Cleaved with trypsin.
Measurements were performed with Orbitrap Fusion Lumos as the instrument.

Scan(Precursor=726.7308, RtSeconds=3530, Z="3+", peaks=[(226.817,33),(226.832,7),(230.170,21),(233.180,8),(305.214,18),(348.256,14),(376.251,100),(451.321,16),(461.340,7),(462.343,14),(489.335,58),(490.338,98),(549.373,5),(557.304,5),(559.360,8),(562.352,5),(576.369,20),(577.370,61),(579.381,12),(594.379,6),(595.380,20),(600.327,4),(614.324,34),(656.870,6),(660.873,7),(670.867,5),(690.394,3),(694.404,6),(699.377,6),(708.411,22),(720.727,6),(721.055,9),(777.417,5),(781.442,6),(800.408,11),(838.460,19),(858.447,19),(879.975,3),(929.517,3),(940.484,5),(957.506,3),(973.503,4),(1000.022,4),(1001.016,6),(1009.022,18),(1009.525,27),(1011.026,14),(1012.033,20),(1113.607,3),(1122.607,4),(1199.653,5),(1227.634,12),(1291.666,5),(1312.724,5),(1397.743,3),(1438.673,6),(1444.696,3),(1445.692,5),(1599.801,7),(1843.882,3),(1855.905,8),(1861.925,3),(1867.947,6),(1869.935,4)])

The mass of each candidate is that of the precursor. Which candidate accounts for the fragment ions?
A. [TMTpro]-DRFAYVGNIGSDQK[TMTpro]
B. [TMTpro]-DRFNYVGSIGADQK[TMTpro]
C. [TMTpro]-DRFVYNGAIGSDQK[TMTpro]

A, peptide [TMTpro]-DRFAYVGNIGSDQK[TMTpro]. Matched ions (b and y): 17 for A, 6 for B and 13 for C.

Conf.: 0.99
Explained peaks: 451.321 y1, 579.381 y2, 694.404 y3, 781.442 y4, 838.460 y5, 1122.607 y8, 879.975 y13(2+), 957.506 b5, 1113.607 b7, 557.304 b7(2+), 1227.634 b8, 614.324 b8(2+), 670.867 b9(2+), 1397.743 b10, 699.377 b10(2+), 1599.801 b12, 800.408 b12(2+), 562.352 y2-NH3, 777.417 b4-NH3, 940.484 b5-NH3, 929.517 a5, 1199.653 a8, 720.727 precursor-H2O(3+), 721.055 precursor-NH3(3+), 305.214 tag ion